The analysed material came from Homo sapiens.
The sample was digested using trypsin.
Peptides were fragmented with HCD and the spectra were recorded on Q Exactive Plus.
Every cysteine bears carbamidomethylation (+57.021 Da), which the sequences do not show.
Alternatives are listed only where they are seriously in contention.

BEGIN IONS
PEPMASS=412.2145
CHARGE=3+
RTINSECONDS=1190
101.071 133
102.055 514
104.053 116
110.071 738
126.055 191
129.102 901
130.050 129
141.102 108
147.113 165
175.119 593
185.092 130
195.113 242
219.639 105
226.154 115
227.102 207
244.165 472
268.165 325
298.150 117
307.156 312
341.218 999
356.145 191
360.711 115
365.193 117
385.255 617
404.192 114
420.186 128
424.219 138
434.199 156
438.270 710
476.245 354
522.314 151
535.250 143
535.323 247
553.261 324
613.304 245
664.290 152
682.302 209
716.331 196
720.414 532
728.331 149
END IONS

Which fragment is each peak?
y1 = 147.11, y2 = 244.17, y3 = 341.22, y4 = 438.27, y4^2+ = 219.64, y5 = 535.32, y5^2+ = 268.17, y1-18 = 129.10, y2-18 = 226.15, b4-18 = 424.22, b5-18 = 553.26, b6-18 = 682.30, a1 = 102.06, int. PEE = 356.15

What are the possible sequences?
ESKPEEPPPPK 99%

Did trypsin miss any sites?
No site was missed.

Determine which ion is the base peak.
The identity of the m/z 341.218 peak is y3: the last 3 residues (PPK), charge 1+.

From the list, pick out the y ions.
y1, y2, y3, y4 and y5.

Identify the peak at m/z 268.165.
m/z 268.165 is labelled y5^2+, which refers to the last 5 residues (PPPPK), charge 2+.